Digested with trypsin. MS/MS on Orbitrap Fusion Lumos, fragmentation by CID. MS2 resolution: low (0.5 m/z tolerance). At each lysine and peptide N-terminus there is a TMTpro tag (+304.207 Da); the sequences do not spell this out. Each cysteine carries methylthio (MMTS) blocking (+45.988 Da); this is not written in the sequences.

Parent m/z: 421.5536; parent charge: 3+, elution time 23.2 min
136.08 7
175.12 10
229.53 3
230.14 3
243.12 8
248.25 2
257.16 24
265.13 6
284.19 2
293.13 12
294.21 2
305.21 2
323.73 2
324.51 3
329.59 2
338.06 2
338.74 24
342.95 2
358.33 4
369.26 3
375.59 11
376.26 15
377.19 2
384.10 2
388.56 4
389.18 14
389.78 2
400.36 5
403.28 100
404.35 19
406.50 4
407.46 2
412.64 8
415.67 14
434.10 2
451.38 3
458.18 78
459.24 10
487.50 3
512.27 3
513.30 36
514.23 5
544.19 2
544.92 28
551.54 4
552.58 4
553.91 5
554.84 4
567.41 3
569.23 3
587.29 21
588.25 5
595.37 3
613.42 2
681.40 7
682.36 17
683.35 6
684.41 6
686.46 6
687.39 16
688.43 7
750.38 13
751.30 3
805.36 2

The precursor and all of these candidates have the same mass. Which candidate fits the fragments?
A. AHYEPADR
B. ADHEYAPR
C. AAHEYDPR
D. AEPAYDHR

Selected: A, AHYEPADR. The counts of b and y ions that match are 16 for A, 4 for B, 4 for C and 3 for D.

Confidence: 99%
Annotation: 403.28 = b4^2, 458.18 = y4, 513.30 = b2, 544.92 = b7^2, 338.74 = b3^2, 257.16 = b2^2, 587.29 = y5, 376.26 = b1, 415.67 = precursor-H2O^3, 750.38 = y6, 375.59 = y6^2, 459.24 = y4 iso1, 175.12 = y1, 136.08 = imm. Y, 514.23 = b2 iso1, 588.25 = y5 iso1, 229.53 = y4^2, 751.30 = y6 iso1, 569.23 = y5-H2O, 805.36 = b4, 377.19 = b1 iso1